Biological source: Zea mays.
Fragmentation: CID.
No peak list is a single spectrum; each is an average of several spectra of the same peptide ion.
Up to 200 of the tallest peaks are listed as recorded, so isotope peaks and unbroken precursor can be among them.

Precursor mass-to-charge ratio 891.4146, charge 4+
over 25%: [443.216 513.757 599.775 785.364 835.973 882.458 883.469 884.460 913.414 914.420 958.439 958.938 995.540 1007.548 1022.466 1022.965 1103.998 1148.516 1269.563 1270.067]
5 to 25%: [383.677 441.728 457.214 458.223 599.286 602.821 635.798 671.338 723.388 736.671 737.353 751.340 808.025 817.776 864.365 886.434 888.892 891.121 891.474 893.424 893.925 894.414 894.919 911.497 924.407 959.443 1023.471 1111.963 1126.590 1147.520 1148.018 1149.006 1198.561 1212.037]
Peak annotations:
y8++ 441.728
b7++ 457.214
b8++ 513.757
b5 599.286
b10++ 599.775
y12++ 671.338
b13-H2O++ 751.340
b6 785.364
y22+++ 808.025
y8 882.458
y8 isotope 883.469
y8 2nd isotope 884.460
b15++ 888.892
b7 913.414
b7 isotope 914.420
b16++ 924.407
y17++ 958.439
y17++ isotope 958.938
y17++ 2nd isotope 959.443
y9 995.540
y18++ 1022.466
y18++ isotope 1022.965
y18++ 2nd isotope 1023.471
y19++ 1103.998
y10 1126.590
y20++ 1147.520
y20++ isotope 1148.018
y20++ 2nd isotope 1148.516
y20++ 3rd isotope 1149.006
b10 1198.561
Sequence: FQHSVWQIDGASYQEAMNENTMLPVDISSHK (prob. 99%)
Calculated monoisotopic mass: 3561.6293 Da
Cleavages seen: 16 of 30
Order not fixed by the main ion series: F1-V5, M17-E19, N20-T21, P24-K31